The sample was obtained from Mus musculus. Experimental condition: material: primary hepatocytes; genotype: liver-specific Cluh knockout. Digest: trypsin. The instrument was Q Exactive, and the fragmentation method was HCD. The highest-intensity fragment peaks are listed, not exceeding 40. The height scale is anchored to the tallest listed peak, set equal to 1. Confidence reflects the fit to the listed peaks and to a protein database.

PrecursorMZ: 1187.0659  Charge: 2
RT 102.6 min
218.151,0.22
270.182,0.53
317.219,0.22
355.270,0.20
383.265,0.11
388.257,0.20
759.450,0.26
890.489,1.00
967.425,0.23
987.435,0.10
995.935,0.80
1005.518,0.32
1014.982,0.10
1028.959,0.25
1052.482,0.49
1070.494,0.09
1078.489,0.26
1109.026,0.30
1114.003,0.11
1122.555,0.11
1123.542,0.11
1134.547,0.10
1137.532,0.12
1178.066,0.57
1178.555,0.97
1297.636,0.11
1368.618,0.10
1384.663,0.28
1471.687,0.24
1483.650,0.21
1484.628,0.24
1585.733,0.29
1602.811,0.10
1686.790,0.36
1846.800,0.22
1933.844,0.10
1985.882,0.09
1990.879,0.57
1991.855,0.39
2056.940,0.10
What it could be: {"VGLIGSC(cam)TNSSYEDMGRSAAVAK": "99%"}
PTMs: carbamidomethylation on C7; Mass error: +3.0 ppm; Matched intensity: 90%; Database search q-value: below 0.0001; Taxon: Mus musculus; Measured neutral mass: 2372.117 Da
Annotated peaks: y_9 (890.489), prec-NH3^2 (1178.555), y_19^2 (995.935), y_19 (1990.879), prec-H2O^2 (1178.066), b_3 (270.182), y_20^2 (1052.482), y_16 (1686.790), y_10 (1005.518), y_21^2 (1109.026), y_15 (1585.733), y_13 (1384.663), y_8 (759.450), b_21^2 (1078.489), b_20^2 (1028.959), y_14 (1471.687), y_18^2 (967.425), y_17 (1846.800), y_2 (218.151), y_3 (317.219), b_14 (1483.650), y_4 (388.257), a_4 (355.270), y_22^2 (1137.532), b_22^2 (1114.003), y_12 (1297.636), b_4 (383.265), y_18 (1933.844), y_11 (1134.547), b_20 (2056.940), y_19-NH3^2 (987.435), b_13 (1368.618), b_19 (1985.882)